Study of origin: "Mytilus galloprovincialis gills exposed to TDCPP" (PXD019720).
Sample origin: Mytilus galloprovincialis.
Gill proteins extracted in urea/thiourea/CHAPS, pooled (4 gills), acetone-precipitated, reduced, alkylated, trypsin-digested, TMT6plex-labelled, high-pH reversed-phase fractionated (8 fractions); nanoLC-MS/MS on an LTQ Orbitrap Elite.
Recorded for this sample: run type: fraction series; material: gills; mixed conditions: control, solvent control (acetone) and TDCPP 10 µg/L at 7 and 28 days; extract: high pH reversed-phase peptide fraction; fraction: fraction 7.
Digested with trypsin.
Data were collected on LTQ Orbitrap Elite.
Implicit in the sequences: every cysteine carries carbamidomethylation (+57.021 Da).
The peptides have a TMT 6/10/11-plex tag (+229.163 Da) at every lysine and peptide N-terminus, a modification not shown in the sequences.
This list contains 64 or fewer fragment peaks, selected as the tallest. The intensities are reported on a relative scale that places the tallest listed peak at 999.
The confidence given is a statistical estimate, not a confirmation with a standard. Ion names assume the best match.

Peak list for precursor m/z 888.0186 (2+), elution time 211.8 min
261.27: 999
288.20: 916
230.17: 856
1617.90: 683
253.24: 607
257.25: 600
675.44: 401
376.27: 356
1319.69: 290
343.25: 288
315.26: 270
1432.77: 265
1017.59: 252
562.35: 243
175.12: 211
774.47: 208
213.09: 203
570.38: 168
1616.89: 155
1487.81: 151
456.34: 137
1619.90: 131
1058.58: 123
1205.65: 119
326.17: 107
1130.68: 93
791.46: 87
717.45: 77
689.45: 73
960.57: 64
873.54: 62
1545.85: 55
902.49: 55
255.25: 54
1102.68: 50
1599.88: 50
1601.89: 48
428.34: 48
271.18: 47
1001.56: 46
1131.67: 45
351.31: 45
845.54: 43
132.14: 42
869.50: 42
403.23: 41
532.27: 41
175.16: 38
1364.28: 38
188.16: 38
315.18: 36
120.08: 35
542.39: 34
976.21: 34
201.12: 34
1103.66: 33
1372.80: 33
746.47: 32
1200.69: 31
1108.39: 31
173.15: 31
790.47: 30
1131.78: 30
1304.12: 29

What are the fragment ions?
| m/z | ion |
|---|---|
| 120.08 | imm(F) |
| 175.12 | y1 |
| 230.17 | cleaved tag |
| 271.18 | y2-NH3 |
| 288.20 | y2 |
| 315.26 | a1 |
| 343.25 | b1 |
| 403.23 | y3 |
| 428.34 | a2 |
| 456.34 | b2 |
| 532.27 | y4 |
| 542.39 | a3 |
| 570.38 | b3 |
| 689.45 | a4 |
| 717.45 | b4 |
| 746.47 | a5 |
| 774.47 | b5 |
| 845.54 | a6 |
| 873.54 | b6 |
| 902.49 | y8 |
| 960.57 | b7 |
| 1001.56 | y9 |
| 1017.59 | b8 |
| 1058.58 | y10 |
| 1102.68 | a9 |
| 1130.68 | b9 |
| 1205.65 | y11 |
| 1319.69 | y12 |
| 1372.80 | b11 |
| 1432.77 | y13 |
| 1487.81 | b12 |

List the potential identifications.
LLNFGVSGLIEDIR
Match confidence: confident, 99%